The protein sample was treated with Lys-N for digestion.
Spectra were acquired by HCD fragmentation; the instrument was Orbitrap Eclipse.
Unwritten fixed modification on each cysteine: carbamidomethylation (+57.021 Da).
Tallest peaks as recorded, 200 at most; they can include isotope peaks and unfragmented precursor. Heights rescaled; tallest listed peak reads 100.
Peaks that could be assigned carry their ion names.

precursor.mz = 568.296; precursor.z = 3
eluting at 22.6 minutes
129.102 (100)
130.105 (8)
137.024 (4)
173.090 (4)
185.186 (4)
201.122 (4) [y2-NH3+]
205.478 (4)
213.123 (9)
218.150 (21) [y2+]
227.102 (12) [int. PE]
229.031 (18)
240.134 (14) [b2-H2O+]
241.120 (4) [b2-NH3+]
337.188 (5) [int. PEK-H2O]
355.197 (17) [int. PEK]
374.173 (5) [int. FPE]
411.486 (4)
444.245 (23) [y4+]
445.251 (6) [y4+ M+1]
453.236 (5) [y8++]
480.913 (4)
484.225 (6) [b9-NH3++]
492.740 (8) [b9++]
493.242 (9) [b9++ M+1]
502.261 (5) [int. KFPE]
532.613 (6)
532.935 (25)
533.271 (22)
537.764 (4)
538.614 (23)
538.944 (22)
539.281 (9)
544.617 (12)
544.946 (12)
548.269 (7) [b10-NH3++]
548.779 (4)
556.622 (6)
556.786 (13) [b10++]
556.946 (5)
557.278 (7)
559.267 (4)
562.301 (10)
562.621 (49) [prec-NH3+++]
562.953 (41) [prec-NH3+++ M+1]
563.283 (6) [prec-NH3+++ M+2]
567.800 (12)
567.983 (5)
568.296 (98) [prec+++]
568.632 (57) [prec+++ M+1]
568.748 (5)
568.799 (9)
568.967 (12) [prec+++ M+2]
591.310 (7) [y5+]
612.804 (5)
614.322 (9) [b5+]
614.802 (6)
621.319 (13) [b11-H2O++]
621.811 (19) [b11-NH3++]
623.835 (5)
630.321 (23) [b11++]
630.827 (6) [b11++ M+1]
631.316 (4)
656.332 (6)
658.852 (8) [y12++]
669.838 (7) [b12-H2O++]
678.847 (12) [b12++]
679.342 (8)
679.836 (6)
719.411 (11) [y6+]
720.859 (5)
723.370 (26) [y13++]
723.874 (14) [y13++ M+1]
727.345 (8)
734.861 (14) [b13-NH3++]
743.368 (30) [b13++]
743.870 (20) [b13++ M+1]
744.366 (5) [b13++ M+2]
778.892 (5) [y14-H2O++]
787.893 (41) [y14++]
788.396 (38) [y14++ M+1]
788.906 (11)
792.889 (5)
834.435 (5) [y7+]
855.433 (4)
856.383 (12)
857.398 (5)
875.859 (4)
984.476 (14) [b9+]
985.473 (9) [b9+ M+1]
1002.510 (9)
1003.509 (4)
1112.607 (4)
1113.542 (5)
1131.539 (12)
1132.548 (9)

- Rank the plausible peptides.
  KEEARSPADKFPEKA
Estimated confidence: 0.99
Alternatives: none in contention

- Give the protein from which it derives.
  Neurofilament heavy polypeptide (NEFH, P12036), residues 771 to 785.

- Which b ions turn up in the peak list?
  b5, b9, b10, b11, b12 and b13.